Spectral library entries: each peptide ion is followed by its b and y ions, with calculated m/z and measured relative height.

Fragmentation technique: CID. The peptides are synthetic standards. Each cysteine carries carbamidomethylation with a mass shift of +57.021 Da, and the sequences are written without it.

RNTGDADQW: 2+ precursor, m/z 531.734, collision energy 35
205.097 539 y1
271.151 60 b2
272.627 20 b5^2
333.156 100 y2
365.659 60 b7^2
372.199 50 b3
429.220 200 b4
448.183 80 y3
519.220 50 y4
544.247 100 b5
615.284 200 b6
634.247 20 y5
691.268 10 y6
730.311 240 b7
792.316 30 y7
858.370 999 b8

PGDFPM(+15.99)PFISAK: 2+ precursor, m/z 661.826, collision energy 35
218.150 11 y2
270.108 270 b3
305.182 112 y3
417.177 359 b4
418.266 79 y4
453.741 90 y8^2
514.230 22 b5
527.276 34 y9^2
584.789 34 y10^2
613.300 11 y11^2
809.423 56 y7
905.386 22 b8
906.475 999 y8
1018.470 135 b9
1053.544 112 y9
1105.502 22 b10
1168.571 45 y10
1176.539 45 b11
1225.592 34 y11

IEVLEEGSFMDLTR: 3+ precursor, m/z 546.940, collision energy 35
175.119 42 y1
243.134 389 b2
276.167 42 y2
318.163 139 y5^2
342.202 125 b3
389.251 208 y3
391.697 278 y6^2
435.213 69 y7^2
455.286 153 b4
463.724 139 y8^2
504.278 791 y4
528.245 999 y9^2
584.329 264 b5
592.766 42 y10^2
635.318 652 y5
649.308 125 y11^2
698.842 749 y12^2
713.372 166 b6
763.364 125 y13^2
770.393 166 b7
782.387 236 y6
857.425 236 b8
869.419 28 y7
926.440 55 y8
1004.494 333 b9

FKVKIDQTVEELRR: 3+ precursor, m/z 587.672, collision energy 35
175.119 10 y1
276.171 60 b2
287.177 10 y4^2
375.239 50 b3
444.304 20 y3
503.334 10 b4
515.786 90 y8^2
573.347 80 y4
629.841 210 y10^2
693.889 450 y11^2
731.445 30 b6
743.423 999 y12^2
793.949 40 b13^2
807.470 20 y13^2

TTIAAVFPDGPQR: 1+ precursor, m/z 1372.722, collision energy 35
457.252 999 y4
458.261 70 b5
669.331 30 y6
816.400 30 y7
915.468 20 y8
986.505 30 y9
1057.542 20 y10
1170.627 20 y11
1271.674 10 y12

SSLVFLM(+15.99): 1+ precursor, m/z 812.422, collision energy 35
279.137 210 y2
288.155 30 b3
387.224 80 b4
426.206 819 y3
525.274 230 y4
534.292 410 b5
638.358 160 y5
647.376 999 b6
725.390 20 y6

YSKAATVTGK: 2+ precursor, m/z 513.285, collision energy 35
147.113 10 y1
204.134 40 y2
251.103 60 b2
253.153 10 y5^2
288.671 10 y6^2
305.182 110 y3
361.198 40 b7^2
379.198 230 b3
388.237 799 y8^2
404.250 60 y4
431.753 509 y9^2
440.232 40 b9^2
450.235 190 b4
521.272 40 b5
576.335 500 y6
622.320 70 b6
647.372 999 y7
721.388 80 b7
775.467 260 y8
822.436 50 b8
862.499 90 y9
879.457 70 b9

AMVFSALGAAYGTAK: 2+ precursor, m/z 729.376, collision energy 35
218.150 20 y2
319.198 130 y3
341.182 20 y7^2
376.219 170 y4
461.753 10 y10^2
536.254 160 b5
539.282 390 y5
578.803 20 y12^2
607.291 260 b6
610.320 310 y6
628.338 20 y13^2
681.357 360 y7
693.858 90 y14^2
720.375 789 b7
738.378 999 y8
777.396 300 b8
848.433 240 b9
851.462 370 y9
919.471 280 b10
922.499 360 y10
1009.531 10 y11
1082.534 190 b11
1139.555 180 b12
1240.603 40 b13
1311.640 20 b14

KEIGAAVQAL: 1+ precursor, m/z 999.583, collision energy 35
331.198 20 y3
371.229 50 b3
428.250 40 b4
430.266 10 y4
499.287 150 b5
501.303 10 y5
570.325 290 b6
629.362 40 y7
669.393 879 b7
742.446 150 y8
797.452 719 b8
868.489 999 b9
871.488 60 y9

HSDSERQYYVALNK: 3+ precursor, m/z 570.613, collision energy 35
225.098 87 b2
261.156 130 y2
340.125 72 b3
356.654 43 b6^2
374.240 58 y3
420.683 29 b7^2
445.277 101 y4
502.215 72 b8^2
544.345 87 y5
556.200 72 b5
577.819 43 y9^2
583.747 261 b9^2
633.281 246 b10^2
668.799 999 b11^2
685.857 348 y11^2
707.409 58 y6
712.301 29 b6
725.341 319 b12^2
743.370 420 y12^2
782.363 348 b13^2
786.886 984 y13^2
870.472 29 y7
998.531 29 y8
1003.423 14 b8

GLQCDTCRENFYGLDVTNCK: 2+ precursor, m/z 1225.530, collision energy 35
421.186 110 y3
522.234 170 y4
574.229 30 b5
617.751 10 b10^2
621.302 390 y5
675.277 20 b6
736.329 200 y6
772.816 20 b12^2
801.327 20 b13^2
808.380 10 y13^2
835.307 40 b7
849.413 40 y7
888.396 80 y14^2
906.435 410 y8
915.383 40 b15^2
938.919 320 y15^2
964.917 20 b16^2
991.408 70 b8
996.433 40 y16^2
1015.441 50 b17^2
1069.498 410 y9
1072.462 50 b18^2
1076.448 190 y17^2
1120.451 200 b9
1140.478 120 y18^2
1152.478 110 b19^2
1216.567 300 y10
1234.494 170 b10
1330.610 140 y11
1381.562 490 b11
1459.652 30 y12
1544.626 579 b12
1601.647 140 b13
1615.753 20 y13
1714.731 330 b14
1775.784 30 y14
1829.758 999 b15
1876.832 130 y15
1928.827 270 b16